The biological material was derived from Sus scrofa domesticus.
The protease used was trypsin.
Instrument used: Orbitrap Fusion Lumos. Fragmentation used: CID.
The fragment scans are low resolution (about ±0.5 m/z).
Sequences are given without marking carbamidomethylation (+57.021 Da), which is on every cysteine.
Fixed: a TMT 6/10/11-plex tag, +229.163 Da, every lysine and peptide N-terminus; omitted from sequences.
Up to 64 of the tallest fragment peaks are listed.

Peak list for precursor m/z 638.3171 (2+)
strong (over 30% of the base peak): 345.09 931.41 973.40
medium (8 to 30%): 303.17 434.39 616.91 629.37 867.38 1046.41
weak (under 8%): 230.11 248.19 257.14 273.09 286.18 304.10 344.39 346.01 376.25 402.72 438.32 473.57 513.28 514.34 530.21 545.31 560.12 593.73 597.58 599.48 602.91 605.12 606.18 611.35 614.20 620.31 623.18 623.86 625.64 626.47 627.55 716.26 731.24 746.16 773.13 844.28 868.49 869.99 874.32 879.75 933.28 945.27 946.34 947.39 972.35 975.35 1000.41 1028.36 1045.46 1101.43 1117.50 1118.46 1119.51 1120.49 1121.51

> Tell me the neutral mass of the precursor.
1274.620 Da; that is (m/z − 1.00728) times 2.

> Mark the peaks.
y2 +QR at 303.17; y5 +GAE at 560.12; y9 at 931.41; b1 +D at 345.09; b4 +GGA at 530.21; b5 +W at 716.26; b7 +GA at 844.28; b8 +E at 973.40; b9 +Q at 1101.43; precursor-18(2+) at 629.37

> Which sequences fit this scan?
DGGAWGAEQR 0.99

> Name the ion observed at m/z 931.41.
At m/z 931.41 the ion is y9, which denotes the last 9 residues (GGAWGAEQR), charge 1+.

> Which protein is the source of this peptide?
Galectin-1 (LGALS1, Q49I35), residues 65 to 74; the same sequence is also encoded elsewhere (other genes: 5).